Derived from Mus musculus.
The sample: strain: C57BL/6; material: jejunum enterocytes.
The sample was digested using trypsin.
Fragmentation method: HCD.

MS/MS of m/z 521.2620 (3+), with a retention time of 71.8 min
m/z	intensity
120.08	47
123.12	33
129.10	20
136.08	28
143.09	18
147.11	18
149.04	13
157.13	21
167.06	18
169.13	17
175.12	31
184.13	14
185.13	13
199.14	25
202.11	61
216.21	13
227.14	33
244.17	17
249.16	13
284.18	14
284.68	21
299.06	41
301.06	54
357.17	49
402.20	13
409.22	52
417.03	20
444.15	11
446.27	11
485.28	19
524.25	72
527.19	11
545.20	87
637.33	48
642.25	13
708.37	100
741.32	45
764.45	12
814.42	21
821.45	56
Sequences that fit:
#1 TPADC(cam)PVIAIDSFR	confident
Mods: carbamidomethylation on C5
Elemental formula: C68H108N18O22S
Theoretical neutral mass: 1560.7606 Da
Error: +2.3 ppm
Bonds covered: 8 of 13
From protein: Endoplasmic reticulum resident protein 44 (Erp44, Q9D1Q6)
Protein positions: 314-327
Neutral mass: 1560.764 Da
Order not shown by the fragments: T1-C5, S12-F13
Explained peaks: 708.37 (y6); 545.20 (b5); 524.25 (y4); 821.45 (y7); 409.22 (y3); 637.33 (y5); 120.08 (immonium F); 741.32 (b7); 175.12 (y1); 157.13 (internal-IA-CO); 642.25 (b6); 185.13 (internal-IA); 444.15 (internal-PADC(cam)); 527.19 (b5-H2O)